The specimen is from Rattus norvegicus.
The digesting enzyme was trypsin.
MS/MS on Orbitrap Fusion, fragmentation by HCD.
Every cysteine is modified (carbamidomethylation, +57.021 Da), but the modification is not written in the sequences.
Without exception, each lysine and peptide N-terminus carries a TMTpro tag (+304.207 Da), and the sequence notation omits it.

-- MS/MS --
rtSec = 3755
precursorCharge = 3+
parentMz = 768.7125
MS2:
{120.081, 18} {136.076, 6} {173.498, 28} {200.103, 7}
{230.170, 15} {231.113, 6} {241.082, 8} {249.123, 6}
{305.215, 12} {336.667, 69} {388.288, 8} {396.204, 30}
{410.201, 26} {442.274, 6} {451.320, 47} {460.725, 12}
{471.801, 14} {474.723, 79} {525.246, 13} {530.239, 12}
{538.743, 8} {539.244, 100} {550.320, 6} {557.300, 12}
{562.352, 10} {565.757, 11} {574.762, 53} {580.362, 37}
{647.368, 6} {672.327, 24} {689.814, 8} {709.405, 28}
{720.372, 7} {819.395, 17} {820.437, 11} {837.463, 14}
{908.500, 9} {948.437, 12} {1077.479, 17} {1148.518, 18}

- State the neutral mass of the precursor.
  The expression (m/z − 1.00728) × 3 evaluates to 2303.116 Da.

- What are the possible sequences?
  HDDFEEAFTAQEEK
Assignment confidence: 0.99

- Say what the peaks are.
  immonium F (120.081) | internal AQ (200.103) | internal FT-H2O (231.113) | internal FT (249.123) | cleaved tag (305.215) | b3^2 (336.667) | b4^2 (410.201) | b1 (442.274) | y1 (451.320) | b5^2 (474.723) | b6-H2O^2 (530.239) | b6^2 (539.244) | b2 (557.300) | y2-H2O (562.352) | b7-H2O^2 (565.757) | b7^2 (574.762) | y2 (580.362) | b3 (672.327) | b9-H2O^2 (689.814) | y3 (709.405) | b4 (819.395) | y4-NH3 (820.437) | y4 (837.463) | y5 (908.500) | b5 (948.437) | b6 (1077.479) | b7 (1148.518)

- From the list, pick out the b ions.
  b1, b2, b3, b4, b5, b6 and b7.